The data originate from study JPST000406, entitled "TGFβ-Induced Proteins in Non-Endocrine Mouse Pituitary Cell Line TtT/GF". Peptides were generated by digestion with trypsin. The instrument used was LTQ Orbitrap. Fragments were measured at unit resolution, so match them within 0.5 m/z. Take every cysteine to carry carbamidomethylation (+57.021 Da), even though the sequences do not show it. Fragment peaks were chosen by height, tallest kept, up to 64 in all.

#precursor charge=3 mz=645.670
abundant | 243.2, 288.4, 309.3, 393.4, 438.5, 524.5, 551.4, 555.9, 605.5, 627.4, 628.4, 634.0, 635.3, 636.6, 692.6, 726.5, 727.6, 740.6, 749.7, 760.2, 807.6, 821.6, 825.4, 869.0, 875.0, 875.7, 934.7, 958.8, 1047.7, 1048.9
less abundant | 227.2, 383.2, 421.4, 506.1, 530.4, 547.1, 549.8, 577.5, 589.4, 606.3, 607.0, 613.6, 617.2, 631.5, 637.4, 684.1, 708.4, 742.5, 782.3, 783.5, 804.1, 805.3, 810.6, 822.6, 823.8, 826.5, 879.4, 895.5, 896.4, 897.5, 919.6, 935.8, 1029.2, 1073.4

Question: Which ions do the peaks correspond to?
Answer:
ion	m/z
y_2 +QR[Label:13C(6)]	309.3
y_3 +E	438.5
y_4 +L	551.4
y_6 +CA	782.3
y_7 +L	895.5
y_10 2+ +GSA	555.9
y_11 2+ +V	605.5
y_14 2+ +PVI	760.2
y_15 2+ +T	810.6
y_16 2+ +E	875.0
b_6	613.6
b_7 +I	726.5
b_8 +V	825.4
b_12 2+	577.5
b_15 2+ +CAL	749.7
b_7-H2O	708.4
b_8-H2O	807.6
b_14-H2O 2+	684.1
b_15-H2O 2+	740.6
b_8 M+1	826.5

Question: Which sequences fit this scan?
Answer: GEETPVIVGSALCALEQR[Label:13C(6)], near certain, 99%

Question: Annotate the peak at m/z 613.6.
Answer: That peak, m/z 613.6, is b_6: the first 6 residues (GEETPV), charge 1+.

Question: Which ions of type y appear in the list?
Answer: y2, y3, y4, y6, y7, y10, y11, y14, y15 and y16.

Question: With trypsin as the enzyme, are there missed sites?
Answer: No.

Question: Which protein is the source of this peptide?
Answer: Elongation factor Tu, mitochondrial (Tufm, Q8BFR5), residues 210 to 227.